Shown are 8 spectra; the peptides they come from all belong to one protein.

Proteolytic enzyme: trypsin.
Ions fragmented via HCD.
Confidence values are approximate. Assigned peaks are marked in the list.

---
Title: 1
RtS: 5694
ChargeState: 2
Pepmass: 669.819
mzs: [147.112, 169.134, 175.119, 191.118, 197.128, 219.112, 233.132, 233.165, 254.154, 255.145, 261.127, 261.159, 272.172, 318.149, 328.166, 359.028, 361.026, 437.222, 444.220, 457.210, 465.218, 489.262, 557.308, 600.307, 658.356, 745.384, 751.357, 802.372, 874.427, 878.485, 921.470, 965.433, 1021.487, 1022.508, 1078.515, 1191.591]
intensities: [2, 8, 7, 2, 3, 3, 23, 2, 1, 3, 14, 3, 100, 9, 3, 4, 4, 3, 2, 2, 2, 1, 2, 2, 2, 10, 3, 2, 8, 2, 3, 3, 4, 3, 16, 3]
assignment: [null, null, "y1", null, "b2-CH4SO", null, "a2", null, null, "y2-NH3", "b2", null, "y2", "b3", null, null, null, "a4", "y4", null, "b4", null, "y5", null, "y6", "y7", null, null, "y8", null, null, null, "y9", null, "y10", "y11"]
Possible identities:
1. M(+15.99)LGFESTIGDPR - high

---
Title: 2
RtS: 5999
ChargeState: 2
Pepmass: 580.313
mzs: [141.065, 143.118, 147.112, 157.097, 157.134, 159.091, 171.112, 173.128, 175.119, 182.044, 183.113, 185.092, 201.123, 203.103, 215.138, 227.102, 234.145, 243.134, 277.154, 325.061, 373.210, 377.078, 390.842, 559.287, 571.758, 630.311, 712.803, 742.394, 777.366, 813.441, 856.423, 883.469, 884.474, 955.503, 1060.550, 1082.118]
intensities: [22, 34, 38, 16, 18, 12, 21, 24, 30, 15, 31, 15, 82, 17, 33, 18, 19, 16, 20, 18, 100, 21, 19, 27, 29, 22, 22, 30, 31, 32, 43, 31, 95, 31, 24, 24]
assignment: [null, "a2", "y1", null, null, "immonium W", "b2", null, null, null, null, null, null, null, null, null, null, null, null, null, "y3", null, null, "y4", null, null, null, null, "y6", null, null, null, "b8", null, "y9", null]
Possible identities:
1. VALVM(+15.99)AWPEK - high

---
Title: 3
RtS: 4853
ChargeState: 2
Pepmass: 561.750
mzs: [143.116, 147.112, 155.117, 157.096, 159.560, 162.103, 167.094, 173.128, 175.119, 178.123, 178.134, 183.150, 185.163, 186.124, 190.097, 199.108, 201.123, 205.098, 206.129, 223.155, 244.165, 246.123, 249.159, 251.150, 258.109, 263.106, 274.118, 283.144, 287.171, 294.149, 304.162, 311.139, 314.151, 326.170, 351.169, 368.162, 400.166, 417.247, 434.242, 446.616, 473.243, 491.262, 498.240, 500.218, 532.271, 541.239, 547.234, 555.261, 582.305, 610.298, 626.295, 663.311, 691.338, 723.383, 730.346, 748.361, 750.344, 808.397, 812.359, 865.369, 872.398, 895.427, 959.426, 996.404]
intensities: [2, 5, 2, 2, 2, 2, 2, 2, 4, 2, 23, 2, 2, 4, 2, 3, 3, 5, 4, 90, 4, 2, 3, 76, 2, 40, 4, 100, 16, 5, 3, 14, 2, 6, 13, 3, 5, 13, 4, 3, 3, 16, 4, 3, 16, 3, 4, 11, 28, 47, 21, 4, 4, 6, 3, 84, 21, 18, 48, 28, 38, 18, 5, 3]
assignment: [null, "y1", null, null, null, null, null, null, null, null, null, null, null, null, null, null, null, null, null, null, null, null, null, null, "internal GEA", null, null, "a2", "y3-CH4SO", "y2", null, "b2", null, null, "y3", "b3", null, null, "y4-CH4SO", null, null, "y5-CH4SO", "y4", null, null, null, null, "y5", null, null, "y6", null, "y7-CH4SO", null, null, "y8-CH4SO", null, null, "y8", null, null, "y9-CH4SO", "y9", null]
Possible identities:
1. YFGEAGFGM(+15.99)K - high

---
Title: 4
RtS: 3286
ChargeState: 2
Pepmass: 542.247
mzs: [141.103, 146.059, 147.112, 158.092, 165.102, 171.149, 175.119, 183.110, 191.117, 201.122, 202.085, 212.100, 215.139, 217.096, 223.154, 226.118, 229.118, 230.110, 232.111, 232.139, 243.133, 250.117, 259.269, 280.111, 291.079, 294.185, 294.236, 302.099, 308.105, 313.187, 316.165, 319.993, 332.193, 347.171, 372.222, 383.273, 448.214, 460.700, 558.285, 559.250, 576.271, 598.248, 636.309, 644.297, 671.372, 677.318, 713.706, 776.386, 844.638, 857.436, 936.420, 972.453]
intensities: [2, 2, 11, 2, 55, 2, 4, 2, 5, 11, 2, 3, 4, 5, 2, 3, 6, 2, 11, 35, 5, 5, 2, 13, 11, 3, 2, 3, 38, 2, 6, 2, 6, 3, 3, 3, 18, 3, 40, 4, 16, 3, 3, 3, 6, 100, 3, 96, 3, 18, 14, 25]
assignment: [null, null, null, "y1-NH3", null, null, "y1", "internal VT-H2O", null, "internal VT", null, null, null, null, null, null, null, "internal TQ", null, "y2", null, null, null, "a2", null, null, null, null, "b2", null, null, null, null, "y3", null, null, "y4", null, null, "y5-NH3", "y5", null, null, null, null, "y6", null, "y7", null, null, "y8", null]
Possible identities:
1. FC(+57.02)VTQTDGR - high

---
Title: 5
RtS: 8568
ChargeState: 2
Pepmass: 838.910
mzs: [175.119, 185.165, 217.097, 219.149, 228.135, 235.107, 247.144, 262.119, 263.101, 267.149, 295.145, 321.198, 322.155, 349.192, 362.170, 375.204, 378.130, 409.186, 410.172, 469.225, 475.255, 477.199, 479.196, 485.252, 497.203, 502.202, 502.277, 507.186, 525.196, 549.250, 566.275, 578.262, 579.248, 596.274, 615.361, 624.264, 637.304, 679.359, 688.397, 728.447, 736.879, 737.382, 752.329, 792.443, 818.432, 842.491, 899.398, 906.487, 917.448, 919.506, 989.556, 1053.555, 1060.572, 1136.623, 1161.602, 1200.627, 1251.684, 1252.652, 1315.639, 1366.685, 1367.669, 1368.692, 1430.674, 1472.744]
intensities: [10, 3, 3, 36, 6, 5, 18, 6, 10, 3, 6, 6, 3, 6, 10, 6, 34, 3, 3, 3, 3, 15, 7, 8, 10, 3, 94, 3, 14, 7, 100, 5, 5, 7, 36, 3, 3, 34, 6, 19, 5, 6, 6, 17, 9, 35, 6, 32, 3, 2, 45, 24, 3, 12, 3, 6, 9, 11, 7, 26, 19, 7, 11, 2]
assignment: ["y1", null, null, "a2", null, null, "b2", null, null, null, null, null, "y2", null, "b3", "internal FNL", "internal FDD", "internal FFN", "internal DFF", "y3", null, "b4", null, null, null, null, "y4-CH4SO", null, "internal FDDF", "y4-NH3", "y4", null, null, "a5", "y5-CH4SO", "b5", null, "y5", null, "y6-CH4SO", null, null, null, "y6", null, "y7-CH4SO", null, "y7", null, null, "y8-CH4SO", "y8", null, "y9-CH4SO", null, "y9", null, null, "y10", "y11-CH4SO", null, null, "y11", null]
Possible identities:
1. VFDDFFNLLPFM(+15.99)R - high

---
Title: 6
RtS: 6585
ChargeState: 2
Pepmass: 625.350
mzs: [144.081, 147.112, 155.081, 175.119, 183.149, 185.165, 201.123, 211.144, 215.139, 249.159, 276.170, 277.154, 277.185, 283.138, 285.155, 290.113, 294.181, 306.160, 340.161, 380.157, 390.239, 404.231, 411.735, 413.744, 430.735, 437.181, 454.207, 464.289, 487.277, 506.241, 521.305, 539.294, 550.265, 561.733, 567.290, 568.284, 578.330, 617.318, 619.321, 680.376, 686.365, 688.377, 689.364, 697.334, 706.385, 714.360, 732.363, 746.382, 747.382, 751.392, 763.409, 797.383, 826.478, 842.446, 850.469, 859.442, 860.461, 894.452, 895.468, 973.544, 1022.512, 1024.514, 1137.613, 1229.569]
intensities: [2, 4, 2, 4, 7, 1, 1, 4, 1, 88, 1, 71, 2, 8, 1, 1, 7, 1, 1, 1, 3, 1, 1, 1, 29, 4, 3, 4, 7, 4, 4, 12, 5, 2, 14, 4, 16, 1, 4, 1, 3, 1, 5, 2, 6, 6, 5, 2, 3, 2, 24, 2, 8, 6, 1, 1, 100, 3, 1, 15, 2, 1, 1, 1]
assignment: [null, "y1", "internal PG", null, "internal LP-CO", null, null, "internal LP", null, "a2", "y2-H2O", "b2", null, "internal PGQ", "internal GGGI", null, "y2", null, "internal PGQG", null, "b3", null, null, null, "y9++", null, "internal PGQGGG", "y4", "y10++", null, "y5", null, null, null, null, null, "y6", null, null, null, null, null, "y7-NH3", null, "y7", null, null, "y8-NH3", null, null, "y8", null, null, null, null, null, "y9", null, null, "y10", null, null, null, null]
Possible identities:
1. IYLPGQGGGIFK - high

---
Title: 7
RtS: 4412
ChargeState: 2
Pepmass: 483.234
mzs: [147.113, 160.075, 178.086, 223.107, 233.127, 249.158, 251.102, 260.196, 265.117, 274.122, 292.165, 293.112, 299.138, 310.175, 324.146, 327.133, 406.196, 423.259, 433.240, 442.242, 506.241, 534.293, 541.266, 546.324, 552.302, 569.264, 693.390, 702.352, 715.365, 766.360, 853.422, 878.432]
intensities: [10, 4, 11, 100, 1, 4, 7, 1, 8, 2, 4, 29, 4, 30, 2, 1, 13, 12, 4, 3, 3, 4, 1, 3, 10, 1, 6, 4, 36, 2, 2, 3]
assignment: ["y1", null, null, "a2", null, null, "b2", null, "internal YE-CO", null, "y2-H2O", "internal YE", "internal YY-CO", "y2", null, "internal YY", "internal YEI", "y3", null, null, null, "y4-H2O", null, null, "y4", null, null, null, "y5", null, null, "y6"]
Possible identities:
1. SYYEIYK - high

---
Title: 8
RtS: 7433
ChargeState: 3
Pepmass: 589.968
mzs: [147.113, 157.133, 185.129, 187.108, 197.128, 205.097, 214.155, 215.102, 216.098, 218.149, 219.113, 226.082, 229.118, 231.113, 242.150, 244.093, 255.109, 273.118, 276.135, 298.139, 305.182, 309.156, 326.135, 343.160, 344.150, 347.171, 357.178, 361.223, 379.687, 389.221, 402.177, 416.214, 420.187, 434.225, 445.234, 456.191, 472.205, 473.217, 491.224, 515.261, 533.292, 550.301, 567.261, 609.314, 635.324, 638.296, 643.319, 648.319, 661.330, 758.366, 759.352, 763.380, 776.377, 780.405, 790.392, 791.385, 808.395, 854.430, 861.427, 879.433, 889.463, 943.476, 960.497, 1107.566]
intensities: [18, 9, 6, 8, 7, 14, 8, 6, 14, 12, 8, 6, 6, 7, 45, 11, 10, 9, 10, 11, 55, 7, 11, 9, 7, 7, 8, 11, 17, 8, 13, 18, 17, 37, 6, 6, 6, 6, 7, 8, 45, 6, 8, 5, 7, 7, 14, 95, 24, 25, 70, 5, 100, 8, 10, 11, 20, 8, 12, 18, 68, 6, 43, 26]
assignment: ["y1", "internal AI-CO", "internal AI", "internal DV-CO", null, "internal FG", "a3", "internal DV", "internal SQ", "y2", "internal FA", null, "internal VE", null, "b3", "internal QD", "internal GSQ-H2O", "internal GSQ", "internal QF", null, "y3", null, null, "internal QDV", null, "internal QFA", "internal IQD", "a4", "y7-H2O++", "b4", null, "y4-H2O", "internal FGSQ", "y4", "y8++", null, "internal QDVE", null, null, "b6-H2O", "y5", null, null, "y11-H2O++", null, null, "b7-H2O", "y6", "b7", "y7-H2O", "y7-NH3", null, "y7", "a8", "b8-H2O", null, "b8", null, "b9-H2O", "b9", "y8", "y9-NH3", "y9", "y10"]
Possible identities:
1. AGIFGSQFAIQDVESAK - high

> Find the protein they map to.
Uncharacterized protein (B9G79_07050, A0A1Z3N7B5, Bdellovibrio bacteriovorus).

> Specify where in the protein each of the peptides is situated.
VALVMAWPEK (141-150), AGIFGSQFAIQDVESAK (204-220), FCVTQTDGR (232-240), MLGFESTIGDPR (356-367), IYLPGQGGGIFK (381-392), SYYEIYK (479-485), VFDDFFNLLPFMR (610-622), YFGEAGFGMK (662-671).

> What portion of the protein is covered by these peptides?
13% of the protein: 90 of 699 residues.